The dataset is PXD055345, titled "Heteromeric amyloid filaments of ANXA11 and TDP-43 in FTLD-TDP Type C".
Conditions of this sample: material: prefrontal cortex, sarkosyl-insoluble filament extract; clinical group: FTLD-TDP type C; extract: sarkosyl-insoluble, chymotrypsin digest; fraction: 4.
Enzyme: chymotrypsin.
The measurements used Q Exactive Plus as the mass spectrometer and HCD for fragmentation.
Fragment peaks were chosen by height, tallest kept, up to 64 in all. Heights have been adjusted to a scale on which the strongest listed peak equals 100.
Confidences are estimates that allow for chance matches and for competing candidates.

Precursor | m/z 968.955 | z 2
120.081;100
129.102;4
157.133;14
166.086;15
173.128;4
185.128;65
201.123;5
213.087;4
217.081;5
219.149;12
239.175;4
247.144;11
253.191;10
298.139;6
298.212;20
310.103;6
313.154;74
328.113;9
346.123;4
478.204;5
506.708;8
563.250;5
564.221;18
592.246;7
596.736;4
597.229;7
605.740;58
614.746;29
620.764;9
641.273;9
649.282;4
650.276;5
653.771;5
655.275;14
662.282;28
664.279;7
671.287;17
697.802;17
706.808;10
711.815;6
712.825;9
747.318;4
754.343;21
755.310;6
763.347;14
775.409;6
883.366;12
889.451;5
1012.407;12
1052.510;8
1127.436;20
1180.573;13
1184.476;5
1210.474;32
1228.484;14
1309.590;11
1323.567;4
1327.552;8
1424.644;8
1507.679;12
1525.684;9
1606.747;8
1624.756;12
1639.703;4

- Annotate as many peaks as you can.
  y1 +F (166.086) | y2 +F (313.154) | y14 (1639.703) | b2 +LA (185.128) | b3 +L (298.212) | b8 (775.409) | b9 +N (889.451) | b10 +Y (1052.510) | b11 +Q (1180.573) | b13 +ED (1424.644) | b13^2 (712.825) | b14 +T (1525.684) | b14^2 (763.347) | b15 +V (1624.756) | y10-H2O^2 (641.273) | b14-H2O (1507.679) | b14-H2O^2 (754.343) | b15-H2O (1606.747) | a2 (157.133) | internal TV-CO (173.128) | internal TV (201.123) | internal PD (213.087) | internal DT (217.081) | internal VF-CO (219.149) | internal VF (247.144) | internal EDT-H2O (328.113) | internal EDT (346.123) | internal PDGAH (478.204) | internal PDGAHN (592.246) | Imm-F (120.081)

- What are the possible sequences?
  LALPDGAHNYQEDTVFF (high)

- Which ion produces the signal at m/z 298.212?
  The signal at m/z 298.212 corresponds to b3, namely the first 3 residues (LAL), charge 1+.